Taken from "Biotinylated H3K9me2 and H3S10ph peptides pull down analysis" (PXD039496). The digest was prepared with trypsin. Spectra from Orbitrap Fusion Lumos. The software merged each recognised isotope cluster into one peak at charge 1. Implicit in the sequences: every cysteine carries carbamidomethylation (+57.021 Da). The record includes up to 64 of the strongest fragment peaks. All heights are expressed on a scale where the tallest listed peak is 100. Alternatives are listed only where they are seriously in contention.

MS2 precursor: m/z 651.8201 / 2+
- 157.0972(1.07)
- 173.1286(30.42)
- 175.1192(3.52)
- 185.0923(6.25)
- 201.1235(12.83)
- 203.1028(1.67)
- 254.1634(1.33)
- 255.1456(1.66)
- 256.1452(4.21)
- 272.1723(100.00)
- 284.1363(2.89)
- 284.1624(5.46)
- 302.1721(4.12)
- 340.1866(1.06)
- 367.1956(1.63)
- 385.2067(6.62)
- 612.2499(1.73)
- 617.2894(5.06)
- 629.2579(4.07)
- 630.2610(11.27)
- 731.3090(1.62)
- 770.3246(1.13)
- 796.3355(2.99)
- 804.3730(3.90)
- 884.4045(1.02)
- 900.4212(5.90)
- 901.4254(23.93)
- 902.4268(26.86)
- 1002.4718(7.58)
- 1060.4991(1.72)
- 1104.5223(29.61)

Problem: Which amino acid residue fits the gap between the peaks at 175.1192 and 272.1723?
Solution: The difference is 97.0531, which corresponds to proline (P), residue mass 97.0528.

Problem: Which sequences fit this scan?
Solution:
1. TVTTPWTEDPR [very strong]

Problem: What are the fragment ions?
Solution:
  175.12 y(1)
  272.17 y(2)
  617.29 y(5)
  900.42 y(7)
  201.12 b(2)
  302.17 b(3)
  254.16 y(2)-H2O
  255.15 y(2)-NH3
  284.16 b(3)-H2O
  385.21 b(4)-H2O
  173.13 a(2)
  185.09 internal TT-H2O
  203.10 internal TT
  629.26 internal PWTED

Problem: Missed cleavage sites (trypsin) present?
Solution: Zero missed sites.

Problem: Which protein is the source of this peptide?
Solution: Scm polycomb group protein like 2 (Scml2, B1AVB3), residues 362 to 372.